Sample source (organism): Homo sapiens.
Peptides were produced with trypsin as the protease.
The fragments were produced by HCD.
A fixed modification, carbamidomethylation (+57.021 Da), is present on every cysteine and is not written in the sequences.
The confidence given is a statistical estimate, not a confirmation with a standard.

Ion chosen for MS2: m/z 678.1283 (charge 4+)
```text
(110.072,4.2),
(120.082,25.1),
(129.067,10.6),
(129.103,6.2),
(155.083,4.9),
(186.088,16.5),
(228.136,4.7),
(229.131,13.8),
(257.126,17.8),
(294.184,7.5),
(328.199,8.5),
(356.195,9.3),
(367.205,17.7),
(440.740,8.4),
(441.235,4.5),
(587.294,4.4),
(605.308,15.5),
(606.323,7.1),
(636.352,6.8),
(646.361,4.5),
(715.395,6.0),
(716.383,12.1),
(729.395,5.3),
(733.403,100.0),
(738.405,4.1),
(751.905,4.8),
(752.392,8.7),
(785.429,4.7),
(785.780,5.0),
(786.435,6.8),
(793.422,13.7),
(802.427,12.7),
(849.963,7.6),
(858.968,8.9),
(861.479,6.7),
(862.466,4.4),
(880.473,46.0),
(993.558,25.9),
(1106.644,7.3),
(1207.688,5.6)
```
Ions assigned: 294.18 -> y2 +FK; 636.35 -> y5 +GRE; 733.40 -> y6 +P; 367.21 -> y6++; 880.47 -> y7 +F; 440.74 -> y7++; 993.56 -> y8 +L; 1106.64 -> y9 +L; 1207.69 -> y10 +T; 129.07 -> b2 +GA; 186.09 -> b3 +G; 257.13 -> b4 +A; 356.20 -> b5 +V; 716.38 -> b15++; 751.91 -> b16++ +A; 802.43 -> b17++ +T; 858.97 -> b18++ +L; 129.10 -> y1-H2O; 715.40 -> y6-H2O; 862.47 -> y7-H2O; 793.42 -> b17-H2O++; 849.96 -> b18-H2O++; 229.13 -> a4; 328.20 -> a5; 155.08 -> internal PG; 228.14 -> internal GAV; 587.29 -> internal PGREF; 110.07 -> imm(H); 120.08 -> imm(F)
Best hit: GAGAVIHTHSKAAVMATLLFPGREFK
Confidence in the match: probable, 90%
Also possible: none in contention
Mods: none
Calculated monoisotopic mass: 2708.4585 Da
Protein's organism: Homo sapiens
Precursor neutral mass: 2708.484 Da